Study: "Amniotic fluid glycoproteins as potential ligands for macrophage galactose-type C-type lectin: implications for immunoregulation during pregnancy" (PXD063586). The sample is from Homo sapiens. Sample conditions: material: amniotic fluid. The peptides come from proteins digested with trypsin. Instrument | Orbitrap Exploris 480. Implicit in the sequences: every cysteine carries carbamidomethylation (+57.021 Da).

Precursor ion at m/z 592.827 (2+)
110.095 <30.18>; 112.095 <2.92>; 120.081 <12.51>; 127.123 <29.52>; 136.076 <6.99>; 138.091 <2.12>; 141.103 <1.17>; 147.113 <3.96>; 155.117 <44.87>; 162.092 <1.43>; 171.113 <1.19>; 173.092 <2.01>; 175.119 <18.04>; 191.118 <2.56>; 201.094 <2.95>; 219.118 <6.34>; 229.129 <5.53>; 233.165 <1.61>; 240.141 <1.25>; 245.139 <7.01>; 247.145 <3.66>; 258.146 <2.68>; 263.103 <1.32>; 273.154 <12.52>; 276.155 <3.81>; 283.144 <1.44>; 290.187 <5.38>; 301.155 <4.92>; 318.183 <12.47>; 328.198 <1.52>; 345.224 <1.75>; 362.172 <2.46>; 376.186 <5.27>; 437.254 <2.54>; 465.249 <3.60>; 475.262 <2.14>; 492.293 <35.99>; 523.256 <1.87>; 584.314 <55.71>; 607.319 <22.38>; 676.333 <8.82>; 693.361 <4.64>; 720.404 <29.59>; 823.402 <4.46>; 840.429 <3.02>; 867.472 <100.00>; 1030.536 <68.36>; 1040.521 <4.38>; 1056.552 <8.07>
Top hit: (+26)-KYFIDFVAR (90%)
Calculated monoisotopic mass: 1183.6390 Da | Share of listed intensity explained: 84% | Bonds covered: 7 of 8 | Protein's organism: Homo sapiens | Stretches of unproven order: V7-A8
Peak identities: y1 = 175.119; y3 = 345.224; y4 = 492.293; y5 = 607.319; y6 = 720.404; y7 = 867.472; y8 = 1030.536; b1 = 155.117; b2 = 318.183; b3 = 465.249; b5 = 693.361; b6 = 840.429; y2-NH3 = 229.129; y3-NH3 = 328.198; y4-NH3 = 475.262; b2-NH3 = 301.155; b5-NH3 = 676.333; b6-NH3 = 823.402; a1 = 127.123; a2 = 290.187; a3 = 437.254; parent-NH3++ = 584.314; VA internal = 171.113; FV internal = 247.145; DF internal = 263.103; DFV internal = 362.172; FID internal = 376.186; FIDF internal = 523.256; immonium F = 120.081; immonium Y = 136.076